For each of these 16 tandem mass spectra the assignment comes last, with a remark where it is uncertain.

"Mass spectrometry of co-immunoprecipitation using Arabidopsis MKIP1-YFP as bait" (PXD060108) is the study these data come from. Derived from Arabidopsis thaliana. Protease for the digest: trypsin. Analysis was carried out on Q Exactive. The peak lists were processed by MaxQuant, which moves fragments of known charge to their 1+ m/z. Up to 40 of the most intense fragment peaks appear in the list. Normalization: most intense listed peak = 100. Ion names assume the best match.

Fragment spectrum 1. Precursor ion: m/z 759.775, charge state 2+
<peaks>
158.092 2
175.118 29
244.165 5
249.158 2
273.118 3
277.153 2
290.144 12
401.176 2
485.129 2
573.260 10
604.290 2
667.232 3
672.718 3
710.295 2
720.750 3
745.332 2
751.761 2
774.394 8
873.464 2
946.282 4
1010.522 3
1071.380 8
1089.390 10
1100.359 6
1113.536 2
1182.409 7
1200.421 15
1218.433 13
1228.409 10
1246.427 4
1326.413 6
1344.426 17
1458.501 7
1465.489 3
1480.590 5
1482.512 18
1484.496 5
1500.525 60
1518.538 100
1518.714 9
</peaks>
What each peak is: 175.118 y_1, 290.144 y_2, 573.260 y_5, 1218.433 y_9, 667.232 y_10++, 946.282 b_7, 1100.359 b_9, 1344.426 b_11, 401.176 y_3-H2O, 1200.421 y_9-H2O, 1326.413 b_11-H2O, 158.092 a_2, 273.118 a_3, 1518.538 parent
First choice: ANDEYWEPGEDR + a calcium ion in place of two protons (+37.947 Da) (site open)
Estimated probability: 90%
Close rivals: none in contention

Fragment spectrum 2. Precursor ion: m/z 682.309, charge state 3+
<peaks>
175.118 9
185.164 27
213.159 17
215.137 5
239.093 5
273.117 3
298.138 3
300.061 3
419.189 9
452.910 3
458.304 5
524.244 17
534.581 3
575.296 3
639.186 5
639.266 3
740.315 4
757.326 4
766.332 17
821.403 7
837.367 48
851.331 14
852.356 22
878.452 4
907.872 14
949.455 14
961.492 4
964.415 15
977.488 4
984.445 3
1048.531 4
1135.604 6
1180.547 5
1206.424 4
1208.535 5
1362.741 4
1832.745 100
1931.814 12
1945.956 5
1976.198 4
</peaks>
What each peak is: 175.118 y_1, 524.244 y_4, 639.266 y_5, 740.315 y_6, 837.367 y_7, 419.189 y_7++, 766.332 y_13++, 852.356 y_15++, 1832.745 y_16, 1931.814 y_17, 213.159 b_2, 851.331 b_8, 964.415 b_9, 1208.535 b_11, 273.117 y_2-NH3, 757.326 y_13-H2O++, 907.872 y_16-H2O++, 185.164 a_2, 1180.547 a_11
First choice: IVEGDAEDLPFPTDYADR, carrying a sodium ion in place of a proton (+21.982 Da) at an undetermined site
Estimated probability: 90%
Close rivals: none in contention

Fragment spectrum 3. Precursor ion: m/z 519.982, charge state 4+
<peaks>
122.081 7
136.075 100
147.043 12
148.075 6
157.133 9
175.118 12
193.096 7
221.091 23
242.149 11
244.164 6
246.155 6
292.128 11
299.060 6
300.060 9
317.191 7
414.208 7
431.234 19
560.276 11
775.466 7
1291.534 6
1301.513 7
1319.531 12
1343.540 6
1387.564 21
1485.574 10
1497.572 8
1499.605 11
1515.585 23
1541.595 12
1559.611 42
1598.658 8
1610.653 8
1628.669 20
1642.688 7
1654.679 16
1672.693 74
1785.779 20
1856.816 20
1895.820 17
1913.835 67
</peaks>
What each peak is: 175.118 y_1, 246.155 y_2, 317.191 y_3, 431.234 y_4, 560.276 y_5, 1559.611 y_14, 1672.693 y_15, 1785.779 y_16, 1856.816 y_17, 1913.835 y_18, 221.091 b_2, 292.128 b_3, 1319.531 b_12, 414.208 y_4-NH3, 1485.574 y_13-NH3, 1541.595 y_14-H2O, 1654.679 y_15-H2O, 1895.820 y_18-H2O, 1301.513 b_12-H2O, 1628.669 b_15-H2O, 193.096 a_2, 1291.534 a_12, 242.149 int. GAI, 136.075 immonium Y
First choice: YGAIIGDFNGWSPTENAAR with a calcium ion in place of two protons (+37.947 Da) (unlocalised)
Estimated probability: 90%
Close rivals: none in contention

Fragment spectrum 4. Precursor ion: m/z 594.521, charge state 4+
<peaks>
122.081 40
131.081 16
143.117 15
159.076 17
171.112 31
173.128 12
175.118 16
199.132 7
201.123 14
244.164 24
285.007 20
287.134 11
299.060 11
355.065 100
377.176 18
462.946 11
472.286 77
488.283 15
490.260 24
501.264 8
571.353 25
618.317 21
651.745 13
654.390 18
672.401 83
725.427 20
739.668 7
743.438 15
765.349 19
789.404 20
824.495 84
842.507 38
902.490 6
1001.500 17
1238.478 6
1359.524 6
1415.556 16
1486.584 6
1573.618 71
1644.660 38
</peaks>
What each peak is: 175.118 y_1, 377.176 y_3, 490.260 y_4, 618.317 y_5, 159.076 b_2, 1359.524 b_15, 1573.618 b_17, 1644.660 b_18, 131.081 a_2
First choice: SAATSSNGVDSLSSGVDALQISDR + a calcium ion in place of two protons (+37.947 Da) (site open)
Estimated probability: 40%
Close rivals: another sequence or form, probability 60%

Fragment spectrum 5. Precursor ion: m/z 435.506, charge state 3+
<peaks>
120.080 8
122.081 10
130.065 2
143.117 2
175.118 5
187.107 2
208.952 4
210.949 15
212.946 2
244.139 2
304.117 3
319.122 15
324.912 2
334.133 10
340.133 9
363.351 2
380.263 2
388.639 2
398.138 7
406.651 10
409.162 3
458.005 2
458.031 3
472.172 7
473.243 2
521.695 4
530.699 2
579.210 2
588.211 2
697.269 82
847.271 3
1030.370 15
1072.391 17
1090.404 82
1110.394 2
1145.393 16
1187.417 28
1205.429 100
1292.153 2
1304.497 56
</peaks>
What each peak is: 175.118 y_1, 473.243 y_5, 406.651 y_7++, 472.172 y_8++, 1090.404 y_9, 1205.429 y_10, 244.139 y_2-H2O, 398.138 y_7-NH3++, 1072.391 y_9-H2O, 1187.417 y_10-H2O, 187.107 a_2, 1304.497 parent, 120.080 immonium F
First choice: VDFMDWGPGSR with a calcium ion in place of two protons (+37.947 Da) (unlocalised)
Estimated probability: 90%
Close rivals: none in contention

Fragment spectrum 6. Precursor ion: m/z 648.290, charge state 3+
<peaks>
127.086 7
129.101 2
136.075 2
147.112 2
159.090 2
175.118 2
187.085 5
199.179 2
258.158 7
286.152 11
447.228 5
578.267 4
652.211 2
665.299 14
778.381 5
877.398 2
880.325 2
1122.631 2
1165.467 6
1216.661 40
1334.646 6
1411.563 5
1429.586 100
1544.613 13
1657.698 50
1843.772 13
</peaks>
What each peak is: 175.118 y_1, 447.228 y_4, 578.267 y_5, 665.299 y_6, 778.381 y_7, 1429.586 y_13, 1544.613 y_14, 1657.698 y_15, 1843.772 y_16, 286.152 b_2, 1165.467 b_10, 258.158 a_2, 652.211 int. PNESSD(+21.98), 159.090 immonium W
First choice: VWLDPNESSDISMANSR and a sodium ion in place of a proton (+21.982 Da), position not fixed by the fragments
Estimated probability: 90%
Close rivals: none in contention

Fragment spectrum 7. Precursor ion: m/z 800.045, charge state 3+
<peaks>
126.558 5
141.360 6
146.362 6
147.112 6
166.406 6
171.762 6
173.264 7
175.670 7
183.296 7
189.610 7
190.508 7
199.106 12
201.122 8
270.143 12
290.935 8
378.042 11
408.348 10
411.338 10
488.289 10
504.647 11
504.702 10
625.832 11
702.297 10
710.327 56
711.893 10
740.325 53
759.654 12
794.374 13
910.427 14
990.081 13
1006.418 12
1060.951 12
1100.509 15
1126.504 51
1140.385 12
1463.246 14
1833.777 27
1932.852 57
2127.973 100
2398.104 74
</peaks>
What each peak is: 147.112 y_1, 1100.509 y_11, 1833.777 y_18, 1932.852 y_19, 710.327 y_21+++, 199.106 b_2, 270.143 b_3, 2398.104 parent
First choice: TPAPVVTEASSEESGNTATAESIK, carrying a sodium ion in place of a proton (+21.982 Da) at an undetermined site
Estimated probability: 40%
Close rivals: another sequence or form, probability 60%

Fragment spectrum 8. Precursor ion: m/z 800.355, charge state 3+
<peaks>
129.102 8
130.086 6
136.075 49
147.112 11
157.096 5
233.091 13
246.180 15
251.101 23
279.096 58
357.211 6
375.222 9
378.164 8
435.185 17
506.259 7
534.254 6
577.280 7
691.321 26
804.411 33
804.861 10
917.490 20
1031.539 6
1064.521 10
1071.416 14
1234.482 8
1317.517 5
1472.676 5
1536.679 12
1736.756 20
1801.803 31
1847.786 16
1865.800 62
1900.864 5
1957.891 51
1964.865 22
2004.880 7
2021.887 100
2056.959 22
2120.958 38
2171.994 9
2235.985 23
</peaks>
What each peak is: 147.112 y_1, 246.180 y_2, 375.222 y_3, 577.280 y_5, 691.321 y_6, 804.411 y_7, 917.490 y_8, 1064.521 y_9, 1536.679 y_13, 1736.756 y_15, 1865.800 y_16, 1964.865 y_17, 2021.887 y_18, 2120.958 y_19, 2235.985 y_20, 279.096 b_2, 378.164 b_3, 435.185 b_4, 534.254 b_5, 1071.416 b_10, 1234.482 b_11, 129.102 y_1-H2O, 130.086 y_1-NH3, 357.211 y_3-H2O, 1472.676 y_13-CH4SO, 1801.803 y_16-CH4SO, 1847.786 y_16-H2O, 1900.864 y_17-CH4SO, 1957.891 y_18-CH4SO, 2004.880 y_18-NH3, 2056.959 y_19-CH4SO, 2171.994 y_20-CH4SO, 1317.517 b_12-H2O, 251.101 a_2, 506.259 a_5, 157.096 int. VG, 136.075 immonium Y
First choice: YDVGVEEAGEYTM(+15.99)ILNSDEVK with a sodium ion in place of a proton (+21.982 Da) (unlocalised)
Estimated probability: 90%
Close rivals: none in contention

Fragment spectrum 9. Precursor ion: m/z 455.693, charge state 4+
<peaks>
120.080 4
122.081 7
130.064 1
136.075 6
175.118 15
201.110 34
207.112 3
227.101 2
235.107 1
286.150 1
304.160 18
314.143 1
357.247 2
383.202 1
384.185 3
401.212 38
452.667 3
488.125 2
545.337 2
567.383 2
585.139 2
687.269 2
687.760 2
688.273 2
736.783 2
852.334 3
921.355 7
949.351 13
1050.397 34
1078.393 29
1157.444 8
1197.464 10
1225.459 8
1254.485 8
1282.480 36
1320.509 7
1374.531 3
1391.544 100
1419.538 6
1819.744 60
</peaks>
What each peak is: 175.118 y_1, 304.160 y_2, 401.212 y_3, 201.110 y_3++, 736.783 y_12++, 235.107 b_2, 1078.393 b_9, 1225.459 b_10, 1282.480 b_11, 1419.538 b_12, 286.150 y_2-H2O, 383.202 y_3-H2O, 384.185 y_3-NH3, 207.112 a_2, 1050.397 a_9, 1197.464 a_10, 1254.485 a_11, 1391.544 a_12, 1819.744 parent, 227.101 int. PE, 120.080 immonium F, 136.075 immonium Y
First choice: AYLNFMGNEFGHPER and a calcium ion in place of two protons (+37.947 Da), position not fixed by the fragments
Estimated probability: 90%
Close rivals: none in contention

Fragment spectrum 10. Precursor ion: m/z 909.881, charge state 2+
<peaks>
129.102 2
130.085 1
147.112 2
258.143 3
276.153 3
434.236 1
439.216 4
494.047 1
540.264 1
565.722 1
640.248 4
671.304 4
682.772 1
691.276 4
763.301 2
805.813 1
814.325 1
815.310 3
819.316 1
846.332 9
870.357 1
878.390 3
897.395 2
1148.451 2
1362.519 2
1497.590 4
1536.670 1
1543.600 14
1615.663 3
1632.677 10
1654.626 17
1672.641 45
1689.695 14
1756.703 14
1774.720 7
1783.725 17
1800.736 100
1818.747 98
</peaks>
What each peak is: 147.112 y_1, 276.153 y_2, 439.216 y_3, 540.264 y_4, 671.304 y_5, 897.395 y_7, 1632.677 y_13, 1689.695 y_14, 1148.451 b_10, 1543.600 b_13, 1672.641 b_14, 129.102 y_1-H2O, 130.085 y_1-NH3, 258.143 y_2-H2O, 1615.663 y_13-NH3, 1362.519 b_12-H2O, 1654.626 b_14-H2O, 1818.747 parent
First choice: EGPPVFEQPEMTYEK + a calcium ion in place of two protons (+37.947 Da) (site open)
Estimated probability: 90%
Close rivals: none in contention

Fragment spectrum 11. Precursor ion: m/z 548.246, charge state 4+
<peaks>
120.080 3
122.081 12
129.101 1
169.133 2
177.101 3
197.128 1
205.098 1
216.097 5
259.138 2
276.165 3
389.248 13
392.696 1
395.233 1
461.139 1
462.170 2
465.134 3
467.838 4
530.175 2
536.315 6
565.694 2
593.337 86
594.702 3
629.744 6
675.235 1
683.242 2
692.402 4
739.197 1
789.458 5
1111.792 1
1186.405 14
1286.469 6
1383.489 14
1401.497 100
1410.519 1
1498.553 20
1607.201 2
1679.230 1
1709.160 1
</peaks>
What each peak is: 276.165 y_2, 389.248 y_3, 536.315 y_4, 593.337 y_5, 692.402 y_6, 789.458 y_7, 395.233 y_7++, 216.097 b_2, 1286.469 b_13, 1401.497 b_14, 1498.553 b_15, 259.138 y_2-NH3, 1383.489 b_14-H2O, 169.133 int. PV-CO, 177.101 int. GF-CO, 197.128 int. PV, 205.098 int. GF, 120.080 immonium F
First choice: SQSQSTSDAEAGVDPVGFLTR and a calcium ion in place of two protons (+37.947 Da), position not fixed by the fragments
Estimated probability: 40%
Close rivals: another sequence or form, probability 60%

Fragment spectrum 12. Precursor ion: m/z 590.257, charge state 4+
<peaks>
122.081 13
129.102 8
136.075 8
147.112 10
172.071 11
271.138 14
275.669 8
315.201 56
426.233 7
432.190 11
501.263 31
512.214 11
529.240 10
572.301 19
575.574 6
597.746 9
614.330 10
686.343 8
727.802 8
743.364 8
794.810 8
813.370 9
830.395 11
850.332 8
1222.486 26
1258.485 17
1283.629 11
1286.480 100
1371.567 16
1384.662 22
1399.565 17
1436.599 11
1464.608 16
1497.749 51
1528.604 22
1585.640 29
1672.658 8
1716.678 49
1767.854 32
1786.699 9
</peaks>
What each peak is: 147.112 y_1, 315.201 y_3, 501.263 y_5, 572.301 y_6, 686.343 y_7, 743.364 y_8, 830.395 y_9, 727.802 y_15++, 1585.640 y_16, 1716.678 y_17, 432.190 b_4, 529.240 b_5, 1286.480 b_12, 1399.565 b_13, 1528.604 b_14, 1672.658 b_16, 1786.699 b_17, 129.102 y_1-H2O, 426.233 y_4-H2O, 813.370 y_9-NH3, 1222.486 y_12-NH3, 1436.599 y_15-H2O, 850.332 y_17-NH3++, 512.214 b_5-NH3, 1464.608 b_14-CH4SO, 1258.485 a_12, 1371.567 a_13, 172.071 int. GN
First choice: M(+15.99)GINPIMMSAGELESGNAGEPAK with a calcium ion in place of two protons (+37.947 Da) (unlocalised)
Estimated probability: 90%
Close rivals: none in contention

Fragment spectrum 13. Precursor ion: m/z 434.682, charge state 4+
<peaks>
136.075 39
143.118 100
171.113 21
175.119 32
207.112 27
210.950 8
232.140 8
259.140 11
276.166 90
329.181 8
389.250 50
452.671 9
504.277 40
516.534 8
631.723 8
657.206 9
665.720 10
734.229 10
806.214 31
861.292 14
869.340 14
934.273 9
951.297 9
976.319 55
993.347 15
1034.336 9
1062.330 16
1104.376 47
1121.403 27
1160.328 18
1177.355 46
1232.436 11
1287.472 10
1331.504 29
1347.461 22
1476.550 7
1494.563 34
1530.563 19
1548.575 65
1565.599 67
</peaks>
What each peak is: 175.119 y_1, 276.166 y_2, 389.250 y_3, 504.277 y_4, 1331.504 y_11, 1494.563 y_12, 1565.599 y_13, 171.113 b_2, 976.319 b_9, 1104.376 b_10, 1232.436 b_11, 1347.461 b_12, 259.140 y_2-NH3, 1476.550 y_12-H2O, 1548.575 y_13-NH3, 143.118 a_2, 136.075 immonium Y
First choice: GLAYDTSDDQQDITR with a calcium ion in place of two protons (+37.947 Da); the site is not settled
Estimated probability: 90%
Close rivals: none in contention

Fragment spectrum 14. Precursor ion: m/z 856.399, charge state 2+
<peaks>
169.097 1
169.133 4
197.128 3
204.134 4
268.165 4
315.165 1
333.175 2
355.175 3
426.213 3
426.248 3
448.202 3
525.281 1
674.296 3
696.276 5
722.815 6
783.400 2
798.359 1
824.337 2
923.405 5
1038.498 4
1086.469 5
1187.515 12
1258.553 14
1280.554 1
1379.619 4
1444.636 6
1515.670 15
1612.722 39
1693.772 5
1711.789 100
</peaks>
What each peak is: 204.134 y_2, 333.175 y_3, 448.202 y_4, 696.276 y_6, 824.337 y_7, 923.405 y_8, 1086.469 y_9, 1187.515 y_10, 1258.553 y_11, 1444.636 y_12, 722.815 y_12++, 1515.670 y_13, 1612.722 y_14, 197.128 b_2, 268.165 b_3, 525.281 b_5, 1379.619 b_12, 315.165 y_3-H2O, 169.133 a_2, 1711.789 parent, 169.097 int. PA, 355.175 int. PAW, 426.213 int. PAWA
First choice: VPAWATYVQPEDEGK plus a sodium ion in place of a proton (+21.982 Da), site not determined
Estimated probability: 90%
Close rivals: none in contention

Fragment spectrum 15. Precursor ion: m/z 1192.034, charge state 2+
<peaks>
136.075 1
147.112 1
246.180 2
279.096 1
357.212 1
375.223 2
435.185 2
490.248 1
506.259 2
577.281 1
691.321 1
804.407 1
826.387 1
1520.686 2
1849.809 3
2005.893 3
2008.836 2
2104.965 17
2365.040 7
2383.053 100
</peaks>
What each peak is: 147.112 y_1, 246.180 y_2, 375.223 y_3, 490.248 y_4, 577.281 y_5, 691.321 y_6, 804.407 y_7, 1520.686 y_13, 1849.809 y_16, 2005.893 y_18, 2104.965 y_19, 279.096 b_2, 435.185 b_4, 2008.836 b_18, 357.212 y_3-H2O, 2383.053 parent, 136.075 immonium Y
First choice: YDVGVEEAGEYTMILNSDEVK, carrying a sodium ion in place of a proton (+21.982 Da) at an undetermined site
Estimated probability: 90%
Close rivals: none in contention

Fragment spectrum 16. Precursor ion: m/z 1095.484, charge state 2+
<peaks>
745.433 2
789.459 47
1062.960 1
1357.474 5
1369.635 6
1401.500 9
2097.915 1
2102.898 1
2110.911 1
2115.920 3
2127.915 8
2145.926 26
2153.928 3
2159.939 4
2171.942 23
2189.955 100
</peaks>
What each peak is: 789.459 y_7, 1369.635 y_13, 2102.898 y_20, 1401.500 b_14, 2189.955 parent
First choice: SQSQSTSDAEAGVDPVGFLTR plus a calcium ion in place of two protons (+37.947 Da), site not determined
Estimated probability: 40%
Close rivals: another sequence or form, probability 60%